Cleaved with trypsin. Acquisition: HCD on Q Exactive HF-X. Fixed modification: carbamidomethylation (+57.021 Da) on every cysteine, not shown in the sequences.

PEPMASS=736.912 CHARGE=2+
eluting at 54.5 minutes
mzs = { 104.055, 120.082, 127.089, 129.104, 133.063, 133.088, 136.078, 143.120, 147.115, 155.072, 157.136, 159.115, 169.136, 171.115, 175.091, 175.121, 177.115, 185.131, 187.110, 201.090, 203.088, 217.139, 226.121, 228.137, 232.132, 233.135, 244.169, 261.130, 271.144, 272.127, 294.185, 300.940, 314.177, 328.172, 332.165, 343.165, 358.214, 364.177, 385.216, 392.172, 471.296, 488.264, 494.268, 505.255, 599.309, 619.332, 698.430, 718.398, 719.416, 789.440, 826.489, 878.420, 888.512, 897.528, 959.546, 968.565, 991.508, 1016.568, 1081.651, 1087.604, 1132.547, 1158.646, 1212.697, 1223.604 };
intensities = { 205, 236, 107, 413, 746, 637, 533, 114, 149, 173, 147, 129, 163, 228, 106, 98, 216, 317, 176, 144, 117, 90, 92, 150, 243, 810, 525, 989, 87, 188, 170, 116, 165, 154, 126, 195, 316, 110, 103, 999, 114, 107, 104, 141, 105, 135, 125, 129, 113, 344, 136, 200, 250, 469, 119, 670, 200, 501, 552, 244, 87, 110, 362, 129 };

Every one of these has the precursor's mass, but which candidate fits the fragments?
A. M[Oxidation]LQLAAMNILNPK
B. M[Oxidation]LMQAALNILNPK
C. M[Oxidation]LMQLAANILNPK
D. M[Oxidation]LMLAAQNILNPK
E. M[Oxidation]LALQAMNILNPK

M[Oxidation]LMLAAQNILNPK, choice D. Matched fragment ions of the b and y series: 7 for A, 9 for B, 9 for C, 13 for D and 8 for E.

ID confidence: very strong
Annotated peaks: imm(M) 104.06, y1-H2O 129.10, y1 147.12, internal NI 228.14, a2 233.14, y2 244.17, b2 261.13, internal AAQ 271.14, b3-CH4SO 328.17, y3 358.21, a3 364.18, b3 392.17, y4 471.30, b4 505.26, y6 698.43, y7 826.49, y8 897.53, y9 968.57, y10 1081.65, y11 1212.70
Further peaks fit a co-eluting peptide: IAEAAGAVAVMALER, charge 2, m/z 736.41; its peaks: y1 175.12, b2 185.13, b3 314.18, b4 385.22, y5 619.33, y6 718.40, y7 789.44, y8 888.51, y9 959.55, y10 1016.57, y11 1087.60, y12 1158.65